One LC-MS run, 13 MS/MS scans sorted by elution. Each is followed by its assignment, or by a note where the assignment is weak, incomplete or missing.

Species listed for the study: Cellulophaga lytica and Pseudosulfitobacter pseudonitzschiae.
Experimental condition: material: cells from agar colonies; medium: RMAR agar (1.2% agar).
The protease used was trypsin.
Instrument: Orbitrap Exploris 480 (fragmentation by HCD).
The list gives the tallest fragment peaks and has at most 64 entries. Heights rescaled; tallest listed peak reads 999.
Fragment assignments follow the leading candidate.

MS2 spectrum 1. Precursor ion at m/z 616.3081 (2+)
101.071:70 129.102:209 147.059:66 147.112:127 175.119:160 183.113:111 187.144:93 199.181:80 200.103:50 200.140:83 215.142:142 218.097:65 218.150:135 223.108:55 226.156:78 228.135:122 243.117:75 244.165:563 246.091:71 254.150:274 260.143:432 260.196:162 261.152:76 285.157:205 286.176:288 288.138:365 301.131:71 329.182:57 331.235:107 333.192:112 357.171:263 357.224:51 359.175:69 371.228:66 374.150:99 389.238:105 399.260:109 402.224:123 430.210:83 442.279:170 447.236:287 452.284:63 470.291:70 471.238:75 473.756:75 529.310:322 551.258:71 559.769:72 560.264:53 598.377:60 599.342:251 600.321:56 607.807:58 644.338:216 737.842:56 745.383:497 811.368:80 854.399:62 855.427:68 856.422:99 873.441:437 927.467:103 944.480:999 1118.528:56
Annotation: y1 +R at 175.119, y4 +PVA at 442.279, y5 +S at 529.310, y6 +D at 644.338, y7 +T at 745.383, y8 +Q at 873.441, y9 +A at 944.480, y10 +C[+71.0371] at 1118.528, y10++ at 559.769, b2 +LC[+71.0371] at 288.138, b3 +A at 359.175, y8-H2O at 855.427, y8-NH3 at 856.422, y10-NH3++ at 551.258, a2 at 260.143, internal AQ at 200.103, internal C[+71.0371]A-CO at 218.097, internal C[+71.0371]A at 246.091, internal C[+71.0371]AQ at 374.150, imm. Q at 101.071
Putative peptide: LC[+71.0371]AQTDSPVAR
Est. probability: 90%
Species: Cellulophaga lytica
Measured neutral mass: 1230.602 Da

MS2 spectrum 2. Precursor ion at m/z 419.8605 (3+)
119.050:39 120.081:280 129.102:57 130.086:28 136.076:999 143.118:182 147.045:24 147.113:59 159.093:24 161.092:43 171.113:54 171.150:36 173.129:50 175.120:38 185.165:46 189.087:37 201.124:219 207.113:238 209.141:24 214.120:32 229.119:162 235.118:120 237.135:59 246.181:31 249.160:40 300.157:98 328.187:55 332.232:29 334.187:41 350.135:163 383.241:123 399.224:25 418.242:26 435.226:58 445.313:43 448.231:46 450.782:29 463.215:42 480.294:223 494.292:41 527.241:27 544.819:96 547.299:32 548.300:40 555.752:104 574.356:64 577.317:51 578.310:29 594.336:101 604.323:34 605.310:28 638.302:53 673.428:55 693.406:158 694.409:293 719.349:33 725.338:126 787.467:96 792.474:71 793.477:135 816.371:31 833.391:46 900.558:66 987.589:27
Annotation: y1 +R at 175.120, y3 +KD at 418.242, y4 +W at 604.323, y5 +D at 719.349, y6 +N at 833.391, y8++ +GY at 527.241, y9++ +G at 555.752, y6-NH3 at 816.371, imm. F at 120.081, imm. Y at 136.076, imm. W at 159.093
Putative peptide: FGGYNDWKDR
Est. probability: 95%
Species: Cellulophaga lytica
Measured neutral mass: 1256.560 Da

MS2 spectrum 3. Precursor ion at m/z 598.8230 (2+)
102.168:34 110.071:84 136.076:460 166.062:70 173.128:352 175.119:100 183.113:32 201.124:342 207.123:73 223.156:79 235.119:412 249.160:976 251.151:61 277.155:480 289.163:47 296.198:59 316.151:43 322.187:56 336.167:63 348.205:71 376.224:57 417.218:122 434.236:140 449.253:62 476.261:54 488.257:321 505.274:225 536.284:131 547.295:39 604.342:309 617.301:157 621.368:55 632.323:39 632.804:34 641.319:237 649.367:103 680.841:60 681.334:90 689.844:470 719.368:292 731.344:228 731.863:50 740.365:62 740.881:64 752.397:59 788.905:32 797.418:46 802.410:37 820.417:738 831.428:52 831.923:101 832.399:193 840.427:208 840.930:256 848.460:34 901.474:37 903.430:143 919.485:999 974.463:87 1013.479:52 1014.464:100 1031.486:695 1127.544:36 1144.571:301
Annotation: y1 +R at 175.119, y4 +GTT at 434.236, y5 +A at 505.274, y6 +V at 604.342, y7 +D at 719.368, y8 +T at 820.417, y9 +V at 919.485, b2 +YI at 277.155, b3 +V at 376.224, y8-H2O at 802.410, y9-H2O at 901.474, a2 at 249.160, internal VT-CO at 173.128, internal VT-H2O at 183.113, internal VT at 201.124, internal VTD at 316.151, imm. Y at 136.076
Putative peptide: YIVTDVAGTTR picked at isotope +1
Est. probability: 99%
Species: Cellulophaga lytica
Measured neutral mass: 1195.631 Da (M+1 peak)

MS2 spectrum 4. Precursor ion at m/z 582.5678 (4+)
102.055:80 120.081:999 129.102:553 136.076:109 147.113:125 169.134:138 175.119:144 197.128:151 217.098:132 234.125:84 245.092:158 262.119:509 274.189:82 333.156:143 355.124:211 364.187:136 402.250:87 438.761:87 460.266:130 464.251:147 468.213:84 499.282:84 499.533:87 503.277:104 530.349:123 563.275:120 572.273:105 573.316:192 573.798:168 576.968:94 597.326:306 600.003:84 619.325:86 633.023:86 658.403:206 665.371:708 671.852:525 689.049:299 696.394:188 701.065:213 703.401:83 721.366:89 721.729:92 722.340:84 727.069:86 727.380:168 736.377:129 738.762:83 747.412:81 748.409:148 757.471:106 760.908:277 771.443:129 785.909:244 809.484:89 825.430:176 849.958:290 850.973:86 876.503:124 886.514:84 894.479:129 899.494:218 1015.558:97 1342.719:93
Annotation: y1 +R at 175.119, y2 +V at 274.189, y3 +Q at 402.250, y4 +K at 530.349, y5 +Q at 658.403, y6 +V at 757.471, y7 +E at 886.514, y8 +E at 1015.558, y11 +PTE at 1342.719, y11++ at 671.852, y12++ +E at 736.377, y13++ +V at 785.909, y14++ +K at 849.958, y15++ +V at 899.494, y15+++ at 600.003, y16+++ +V at 633.023, y17+++ +P at 665.371, y18+++ +A at 689.049, y19+++ +N at 727.069, b2 +FN at 262.119, b3 +A at 333.156, y8-H2O++ at 499.282, y12-H2O++ at 727.380, b2-NH3 at 245.092, a2 at 234.125, internal PV-CO at 169.134, internal PV at 197.128, imm. E at 102.055, imm. F at 120.081
Putative peptide: FNAPVVKVEPTEEEVQKQVR picked at isotope +1
Est. probability: 99%
Species: Cellulophaga lytica
Measured neutral mass: 2326.242 Da (M+1 peak)

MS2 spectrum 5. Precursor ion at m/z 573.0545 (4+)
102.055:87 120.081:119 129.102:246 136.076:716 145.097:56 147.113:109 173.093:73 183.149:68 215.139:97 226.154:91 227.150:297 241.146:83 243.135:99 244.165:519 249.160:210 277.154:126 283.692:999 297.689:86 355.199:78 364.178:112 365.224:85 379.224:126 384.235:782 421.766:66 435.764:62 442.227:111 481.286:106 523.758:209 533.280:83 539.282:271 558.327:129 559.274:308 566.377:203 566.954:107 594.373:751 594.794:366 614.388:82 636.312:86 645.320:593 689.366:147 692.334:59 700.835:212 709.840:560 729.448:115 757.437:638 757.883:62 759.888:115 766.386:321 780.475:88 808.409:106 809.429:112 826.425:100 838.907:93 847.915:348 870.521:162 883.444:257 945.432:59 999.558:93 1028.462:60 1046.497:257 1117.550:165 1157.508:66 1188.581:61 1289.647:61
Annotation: y1 +K at 147.113, y2 +P at 244.165, y5 +GKE at 558.327, y6 +M at 689.366, y7 +H at 826.425, y8 +G at 883.444, y8++ at 442.227, y9 +Y at 1046.497, y9++ at 523.758, y10 +A at 1117.550, y10++ at 559.274, y11 +A at 1188.581, y11++ at 594.794, y12 +T at 1289.647, y12++ at 645.320, y13++ +E at 709.840, y14++ +L at 766.386, y15++ +Y at 847.915, b3 +LRN at 384.235, b4 +P at 481.286, b4++ at 241.146, b5 +I at 594.373, b5++ at 297.689, b6 +Y at 757.437, b6++ at 379.224, b7 +L at 870.521, b7++ at 435.764, b8 +E at 999.558, y1-H2O at 129.102, y2-H2O at 226.154, y3-H2O at 355.199, y7-H2O at 808.409, y12-H2O++ at 636.312, y13-H2O++ at 700.835, y15-H2O++ at 838.907, a5 at 566.377, internal TA-CO at 145.097, internal TA at 173.093, internal LE-CO at 215.139, internal LE at 243.135, internal IY-CO at 249.160, internal IY at 277.154, imm. E at 102.055, imm. Y at 136.076
Putative peptide: LRNPIYLETAAYGHMGKEPK picked at isotope +1
Est. probability: 99%
Species: Cellulophaga lytica
Measured neutral mass: 2288.189 Da (M+1 peak)

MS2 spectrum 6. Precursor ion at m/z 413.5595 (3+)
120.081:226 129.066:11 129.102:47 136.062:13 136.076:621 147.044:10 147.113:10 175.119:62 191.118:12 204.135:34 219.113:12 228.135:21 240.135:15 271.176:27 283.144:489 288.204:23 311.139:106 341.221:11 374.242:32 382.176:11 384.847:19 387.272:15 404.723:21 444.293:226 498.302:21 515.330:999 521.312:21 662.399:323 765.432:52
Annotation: y1 +K at 147.113, y2 +G at 204.135, y4 +GI at 374.242, y5 +F at 521.312, y7 +PF at 765.432, y1-H2O at 129.102, imm. F at 120.081
Putative peptide: TNEKPFFGIGK picked at isotope +1
Est. probability: 90%
Species: Cellulophaga lytica
Measured neutral mass: 1237.657 Da (M+1 peak)

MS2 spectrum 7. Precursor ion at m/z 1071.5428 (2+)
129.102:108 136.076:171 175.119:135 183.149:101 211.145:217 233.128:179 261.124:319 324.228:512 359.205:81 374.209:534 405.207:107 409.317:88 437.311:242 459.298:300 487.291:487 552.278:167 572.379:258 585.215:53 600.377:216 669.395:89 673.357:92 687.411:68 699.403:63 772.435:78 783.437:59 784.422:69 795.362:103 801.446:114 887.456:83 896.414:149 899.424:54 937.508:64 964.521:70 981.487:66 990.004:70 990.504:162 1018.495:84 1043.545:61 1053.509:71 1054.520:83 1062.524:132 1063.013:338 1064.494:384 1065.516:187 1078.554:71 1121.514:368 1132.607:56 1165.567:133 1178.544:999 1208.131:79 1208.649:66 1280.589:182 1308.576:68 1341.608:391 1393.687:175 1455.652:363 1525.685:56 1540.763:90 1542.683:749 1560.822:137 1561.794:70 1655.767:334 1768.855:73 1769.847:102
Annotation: y1 +R at 175.119, y3 +TE at 405.207, y4 +F at 552.278, y6 +NE at 795.362, y7 +T at 896.414, y9 +PA at 1064.494, y10 +G at 1121.514, y11 +G at 1178.544, y12 +Y at 1341.608, y13 +N at 1455.652, y14 +S at 1542.683, y15 +L at 1655.767, y16 +L at 1768.855, y18++ +PL at 990.004, b2 +YP at 261.124, b3 +L at 374.209, b4 +L at 487.291, b5 +L at 600.377, b6 +S at 687.411, b7 +N at 801.446, b8 +Y at 964.521, b10 +GG at 1078.554, y18-NH3++ at 981.487, b6-H2O at 669.395, b7-H2O at 783.437, b7-NH3 at 784.422, a2 at 233.128, a4 at 459.298, a5 at 572.379, precursor-H2O++ at 1062.524, precursor-NH3++ at 1063.013, internal PL-CO at 183.149, internal PL at 211.145, internal PLL at 324.228, internal PLLL at 437.311, imm. Y at 136.076, y18++ M+1 at 990.504, y16 M+1 at 1769.847
Putative peptide: YPLLLSNYGGPATNEFTER
Est. probability: 90%
Species: Cellulophaga lytica
Measured neutral mass: 2141.071 Da

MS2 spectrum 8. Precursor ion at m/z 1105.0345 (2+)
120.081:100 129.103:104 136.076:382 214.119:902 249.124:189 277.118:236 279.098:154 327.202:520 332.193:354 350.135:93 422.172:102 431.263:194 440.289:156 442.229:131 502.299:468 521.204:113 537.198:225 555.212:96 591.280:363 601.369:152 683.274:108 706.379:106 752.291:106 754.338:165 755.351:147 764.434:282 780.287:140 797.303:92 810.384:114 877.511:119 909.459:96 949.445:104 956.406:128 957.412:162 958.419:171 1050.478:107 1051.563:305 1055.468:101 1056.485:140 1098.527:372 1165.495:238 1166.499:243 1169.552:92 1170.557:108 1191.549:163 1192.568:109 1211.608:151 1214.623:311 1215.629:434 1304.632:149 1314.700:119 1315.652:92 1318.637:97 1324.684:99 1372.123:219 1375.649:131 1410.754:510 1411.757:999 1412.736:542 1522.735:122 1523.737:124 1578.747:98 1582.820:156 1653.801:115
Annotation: y3 +GQK at 332.193, y4 +V at 431.263, y5 +A at 502.299, y6 +V at 601.369, y7 +Y at 764.434, y8 +I at 877.511, y9 +C[+71.0371] at 1051.563, y10 +Y at 1214.623, y12 +PV at 1410.754, b2 +EF at 277.118, b4 +YD at 555.212, b6 +AG at 683.274, b7 +N at 797.303, y1-H2O at 129.103, b3-H2O at 422.172, b4-H2O at 537.198, b7-NH3 at 780.287, a2 at 249.124, internal VAVG at 327.202, internal YDA at 350.135, internal PVYC[+71.0371]IY at 810.384, imm. F at 120.081, imm. Y at 136.076, y10 M+1 at 1215.629, y12 M+1 at 1411.757
Putative peptide: EFYDAGNPVYC[+71.0371]IYVAVGQK picked at isotope +2
Est. probability: 90%
Species: Cellulophaga lytica
Measured neutral mass: 2208.054 Da (M+2 peak)

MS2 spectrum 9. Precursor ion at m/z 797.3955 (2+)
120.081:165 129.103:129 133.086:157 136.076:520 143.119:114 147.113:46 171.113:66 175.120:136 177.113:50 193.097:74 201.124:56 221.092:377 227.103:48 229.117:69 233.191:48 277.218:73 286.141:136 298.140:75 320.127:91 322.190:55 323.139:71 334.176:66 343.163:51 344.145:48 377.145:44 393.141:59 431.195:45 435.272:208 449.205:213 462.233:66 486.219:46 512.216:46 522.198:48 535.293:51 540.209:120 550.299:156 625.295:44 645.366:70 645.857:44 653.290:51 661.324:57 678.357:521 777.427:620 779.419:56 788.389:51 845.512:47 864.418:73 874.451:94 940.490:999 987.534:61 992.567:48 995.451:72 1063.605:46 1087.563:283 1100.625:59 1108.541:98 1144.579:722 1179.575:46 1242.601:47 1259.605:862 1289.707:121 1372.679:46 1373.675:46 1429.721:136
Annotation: y1 +R at 175.120, y2 +F at 322.190, y3 +L at 435.272, y4 +D at 550.299, y5 +Q at 678.357, y6 +V at 777.427, y7 +Y at 940.490, y8 +F at 1087.563, y9 +G at 1144.579, y10 +D at 1259.605, y11 +I at 1372.679, y12 +G at 1429.721, b2 +YG at 221.092, b3 +I at 334.176, b4 +D at 449.205, b6 +GF at 653.290, y5-NH3 at 661.324, y7-NH3++ at 462.233, b4-H2O at 431.195, a2 at 193.097, a6 at 625.295, internal GI-CO at 143.119, internal GI at 171.113, internal ID-CO at 201.124, internal ID at 229.117, internal GID at 286.141, internal DGF at 320.127, internal VQD at 343.163, imm. F at 120.081, imm. Y at 136.076, y11 M+1 at 1373.675
Putative peptide: YGIDGFYVQDLFR picked at isotope +1
Est. probability: 99%
Species: Cellulophaga lytica
Measured neutral mass: 1592.776 Da (M+1 peak)

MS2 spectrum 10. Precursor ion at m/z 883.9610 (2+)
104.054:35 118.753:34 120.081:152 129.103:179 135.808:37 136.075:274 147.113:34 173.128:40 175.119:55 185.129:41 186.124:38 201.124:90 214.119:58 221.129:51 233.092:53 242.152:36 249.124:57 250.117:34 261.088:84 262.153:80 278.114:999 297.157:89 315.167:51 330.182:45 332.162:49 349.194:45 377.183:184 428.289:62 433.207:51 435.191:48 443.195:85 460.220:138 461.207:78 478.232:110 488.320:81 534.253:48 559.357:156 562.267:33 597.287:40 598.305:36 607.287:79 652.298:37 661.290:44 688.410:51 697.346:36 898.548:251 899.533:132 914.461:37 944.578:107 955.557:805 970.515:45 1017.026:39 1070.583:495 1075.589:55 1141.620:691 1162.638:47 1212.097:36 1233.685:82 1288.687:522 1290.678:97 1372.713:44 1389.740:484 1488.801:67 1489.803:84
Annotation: y1 +R at 175.119, y2 +S at 262.153, y4 +LL at 488.320, y5 +A at 559.357, y6 +E at 688.410, y8 +PL at 898.548, y9 +G at 955.557, y10 +D at 1070.583, y11 +A at 1141.620, y12 +F at 1288.687, y13 +T at 1389.740, y14 +V at 1488.801, b2 +YN at 278.114, b3 +V at 377.183, b4 +T at 478.232, y13-NH3 at 1372.713, b2-NH3 at 261.088, b4-H2O at 460.220, b4-NH3 at 461.207, b5-H2O at 607.287, a2 at 250.117, a3 at 349.194, internal VT-CO at 173.128, internal AL at 185.129, internal NV-CO at 186.124, internal VT at 201.124, internal NV at 214.119, internal TF-CO at 221.129, internal TF at 249.124, internal NVT-H2O at 297.157, internal NVT at 315.167, internal TFAD at 435.191, imm. F at 120.081, imm. Y at 136.075, y14 M+1 at 1489.803
Putative peptide: YNVTFADGPLEALLSR picked at isotope +1
Est. probability: 99%
Species: Cellulophaga lytica
Measured neutral mass: 1765.907 Da (M+1 peak)

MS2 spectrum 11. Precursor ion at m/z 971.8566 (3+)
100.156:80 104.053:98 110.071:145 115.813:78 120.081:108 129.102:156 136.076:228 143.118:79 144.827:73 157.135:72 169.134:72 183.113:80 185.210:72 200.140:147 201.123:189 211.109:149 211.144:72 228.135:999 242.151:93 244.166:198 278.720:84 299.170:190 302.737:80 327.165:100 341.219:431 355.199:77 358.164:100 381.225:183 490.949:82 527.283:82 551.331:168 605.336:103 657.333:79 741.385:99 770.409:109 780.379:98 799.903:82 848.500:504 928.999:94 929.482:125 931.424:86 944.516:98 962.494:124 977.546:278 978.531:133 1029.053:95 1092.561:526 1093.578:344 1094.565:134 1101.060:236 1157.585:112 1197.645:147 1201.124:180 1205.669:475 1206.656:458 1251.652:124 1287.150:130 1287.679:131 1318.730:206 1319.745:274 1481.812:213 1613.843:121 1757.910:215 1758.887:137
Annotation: y2 +PK at 244.166, y3 +H at 381.225, y5 +GL at 551.331, y8 +PSI at 848.500, y9 +E at 977.546, y10 +D at 1092.561, y11 +L at 1205.669, y12 +I at 1318.730, y13 +Y at 1481.812, b2 +IN at 228.135, b3 +L at 341.219, b10 at 944.516, y1-H2O at 129.102, b2-NH3 at 211.109, a2 at 200.140, internal SL-H2O at 183.113, internal SL at 201.123, internal NLA at 299.170, internal PSIG at 355.199, internal LDE at 358.164, imm. M at 104.053, imm. H at 110.071, imm. Y at 136.076
Putative peptide: INLATSLGSSLVGSMYILDEPSIGLHPK picked at isotope +1
Est. probability: 90%
Species: Cellulophaga lytica
Measured neutral mass: 2912.548 Da (M+1 peak)

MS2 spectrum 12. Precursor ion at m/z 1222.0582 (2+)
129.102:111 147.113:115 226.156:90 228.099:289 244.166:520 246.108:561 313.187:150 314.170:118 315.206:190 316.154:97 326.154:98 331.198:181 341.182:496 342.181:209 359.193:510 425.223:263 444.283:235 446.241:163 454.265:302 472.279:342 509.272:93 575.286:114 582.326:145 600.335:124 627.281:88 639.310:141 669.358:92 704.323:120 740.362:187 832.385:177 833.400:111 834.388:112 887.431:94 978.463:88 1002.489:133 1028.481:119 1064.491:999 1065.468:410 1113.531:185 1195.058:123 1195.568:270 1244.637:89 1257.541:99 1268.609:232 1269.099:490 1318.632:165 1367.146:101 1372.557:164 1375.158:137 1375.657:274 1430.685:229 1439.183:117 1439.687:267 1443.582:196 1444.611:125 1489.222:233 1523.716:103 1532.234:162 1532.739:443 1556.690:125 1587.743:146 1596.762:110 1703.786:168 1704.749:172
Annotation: y1 +K at 147.113, y11 at 1257.541, y12 +D at 1372.557, y13 +A at 1443.582, y14 +L at 1556.690, y19++ at 1064.491, b3 +SDL at 316.154, b7 at 740.362, b8 +F at 887.431, y1-H2O at 129.102
Putative peptide: SDLPPMVFLADMDSEDFDASLK
Est. probability: 90%
Species: Cellulophaga lytica
Measured neutral mass: 2442.102 Da

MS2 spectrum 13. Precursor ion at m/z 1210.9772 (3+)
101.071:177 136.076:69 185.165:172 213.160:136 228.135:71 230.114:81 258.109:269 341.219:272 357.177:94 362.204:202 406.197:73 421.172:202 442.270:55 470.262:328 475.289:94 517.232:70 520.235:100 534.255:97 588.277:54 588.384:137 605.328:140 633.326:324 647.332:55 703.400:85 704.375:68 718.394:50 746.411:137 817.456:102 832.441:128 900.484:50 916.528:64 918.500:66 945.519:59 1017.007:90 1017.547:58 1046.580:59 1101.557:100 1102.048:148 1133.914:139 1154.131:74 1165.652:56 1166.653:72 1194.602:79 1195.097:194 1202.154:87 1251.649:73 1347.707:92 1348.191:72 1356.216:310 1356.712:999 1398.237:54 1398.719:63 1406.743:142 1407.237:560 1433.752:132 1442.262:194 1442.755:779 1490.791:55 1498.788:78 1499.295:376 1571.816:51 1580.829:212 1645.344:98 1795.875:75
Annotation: y3 +NTK at 362.204, y4 +I at 475.289, y6 +DL at 703.400, y7 +E at 832.441, y8 +I at 945.519, y9 +T at 1046.580, y16 at 1795.875, y20++ at 1101.557, y21++ +W at 1194.602, y24++ +PLL at 1356.216, y25++ +T at 1406.743, y26++ +A at 1442.262, y27++ +I at 1498.788, b2 +IV at 213.160, b3 +Q at 341.219, b4 +E at 470.262, b5 +Y at 633.326, b6 +I at 746.411, b7 +A at 817.456, b8 +T at 918.500, y24-NH3++ at 1347.707, y25-NH3++ at 1398.237, y26-NH3++ at 1433.752, y28-NH3++ at 1571.816, b8-H2O at 900.484, a2 at 185.165, a4 at 442.270, a5 at 605.328, internal VGA at 228.135, internal VQE at 357.177, internal EYI at 406.197, internal QEY at 421.172, internal QEYI at 534.255, imm. Q at 101.071, imm. Y at 136.076, y21++ M+1 at 1195.097, y24++ M+1 at 1356.712, y25++ M+1 at 1407.237, y26++ M+1 at 1442.755, y27++ M+1 at 1499.295
Putative peptide: IVQEYIATPLLWGIHVGANSEYQTIEDLINTK picked at isotope +2
Est. probability: 50%
Competing matches: IVQEYIATPLLWGIHVGAN(deam)SEYQTIEDLINTK picked at isotope +1, 35%; IVQEYIATPLLWGIHVGANSEYQ(deam)TIEDLINTK picked at isotope +1, 10%
A deamidated peptide is hard to tell from a heavier isotope of the unmodified one.
Species: Cellulophaga lytica
Measured neutral mass: 3629.910 Da (M+2 peak)